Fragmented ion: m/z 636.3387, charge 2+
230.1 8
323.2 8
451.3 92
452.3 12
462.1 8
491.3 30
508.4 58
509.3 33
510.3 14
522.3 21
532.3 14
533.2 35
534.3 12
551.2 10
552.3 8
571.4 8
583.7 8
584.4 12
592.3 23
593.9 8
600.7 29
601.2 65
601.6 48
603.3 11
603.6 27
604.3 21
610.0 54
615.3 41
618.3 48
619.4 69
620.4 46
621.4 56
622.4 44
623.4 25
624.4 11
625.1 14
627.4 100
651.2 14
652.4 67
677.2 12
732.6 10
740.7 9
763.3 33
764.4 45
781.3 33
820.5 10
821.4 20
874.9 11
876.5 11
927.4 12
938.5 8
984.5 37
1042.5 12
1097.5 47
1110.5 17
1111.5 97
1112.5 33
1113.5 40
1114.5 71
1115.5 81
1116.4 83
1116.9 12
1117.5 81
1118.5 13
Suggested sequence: (tmtpro)-WEGSYGIR
How sure: 99%
Modified residues: a TMTpro tag on the N-terminus
Elemental formula: C52[13C]7H87N13[15N]2O16
Precursor error: -0.2 ppm
Cleavages seen: 7 of 7
Neutral mass: 1270.663 Da
Order taken from the database: none
Assignments:
m/z 508.4: y4
m/z 652.4: y6
m/z 781.3: y7
m/z 491.3: b1
m/z 677.2: b3
m/z 764.4: b4
m/z 927.4: b5
m/z 984.5: b6
m/z 1097.5: b7
m/z 592.3: a2
m/z 627.4: precursor-H2O^2+

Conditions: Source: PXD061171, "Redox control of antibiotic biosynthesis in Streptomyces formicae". The biological source of the sample is Streptomyces formicae. Recorded for this sample: material: whole-cell biomass; medium: SFM agar; time: 5 days growth. For digestion, trypsin was used. How were the spectra acquired? On Orbitrap Eclipse, using CID. MS2 resolution: low (0.5 m/z tolerance).